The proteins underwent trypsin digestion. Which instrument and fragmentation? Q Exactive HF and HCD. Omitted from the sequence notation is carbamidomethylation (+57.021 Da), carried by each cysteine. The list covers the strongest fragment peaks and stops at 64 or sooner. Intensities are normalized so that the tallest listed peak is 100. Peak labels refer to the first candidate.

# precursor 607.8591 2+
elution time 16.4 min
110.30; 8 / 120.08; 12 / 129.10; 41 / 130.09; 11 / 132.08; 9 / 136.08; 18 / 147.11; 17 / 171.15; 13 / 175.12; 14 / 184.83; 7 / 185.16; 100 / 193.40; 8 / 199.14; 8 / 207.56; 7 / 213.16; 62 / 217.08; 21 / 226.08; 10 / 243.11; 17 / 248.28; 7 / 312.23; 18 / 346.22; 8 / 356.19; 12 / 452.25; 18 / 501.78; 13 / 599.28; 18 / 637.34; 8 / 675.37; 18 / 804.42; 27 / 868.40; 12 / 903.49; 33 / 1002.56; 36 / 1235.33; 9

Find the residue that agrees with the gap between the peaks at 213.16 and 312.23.
Subtraction gives 99.07, which matches the residue mass of valine (V) (99.07).

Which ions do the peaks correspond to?
| m/z | ion |
|---|---|
| 185.16 | a2 |
| 213.16 | b2 |
| 1002.56 | y9 |
| 903.49 | y8 |
| 804.42 | y7 |
| 312.23 | b3 |
| 452.25 | y8++ |
| 675.37 | y6 |
| 175.12 | y1 |
| 171.15 | VV-CO internal |
| 501.78 | y9++ |
| 199.14 | VV internal |

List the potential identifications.
VIVVESDKIGR
Conf.: 99%
Not ruled out: none close

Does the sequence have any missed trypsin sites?
Uncut after K8; total 1.

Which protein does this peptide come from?
Uncharacterized protein (H312_01885, A0A059F0T1), residues 77 to 87.

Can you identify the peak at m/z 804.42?
m/z 804.42, ion y7, the last 7 residues (ESDKIGR), charge 1+.